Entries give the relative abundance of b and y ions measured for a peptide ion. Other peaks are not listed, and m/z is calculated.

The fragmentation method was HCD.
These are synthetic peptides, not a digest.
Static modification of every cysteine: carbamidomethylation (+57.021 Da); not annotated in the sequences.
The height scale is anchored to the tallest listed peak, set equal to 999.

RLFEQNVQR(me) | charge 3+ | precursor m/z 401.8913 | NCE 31
189.135(450)(y1) 208.634(20)(y3²⁺) 270.192(639)(b2) 273.655(20)(b4²⁺)
317.193(959)(y2) 416.262(509)(y3) 417.261(999)(b3) 530.305(589)(y4)
546.303(759)(b4) 658.363(80)(y5) 674.362(340)(b5) 788.405(300)(b6)

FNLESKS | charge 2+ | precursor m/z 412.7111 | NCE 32
106.050(234)(y1) 234.145(453)(y2) 262.119(921)(b2) 321.177(999)(y3)
375.203(78)(b3) 450.219(484)(y4) 563.304(531)(y5) 677.346(390)(y6)

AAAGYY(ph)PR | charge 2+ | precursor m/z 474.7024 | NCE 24
136.074(30)(imm(Y)) 143.081(529)(b2) 214.119(150)(b3) 271.140(50)(b4)
272.172(140)(y2) 339.636(160)(y4²⁺) 368.147(270)(y5²⁺) 403.665(999)(y6²⁺)
434.203(20)(b5) 439.184(150)(y7²⁺) 515.201(200)(y3) 677.233(20)(b6)
678.265(290)(y4) 735.286(899)(y5) 806.323(879)(y6) 877.360(40)(y7)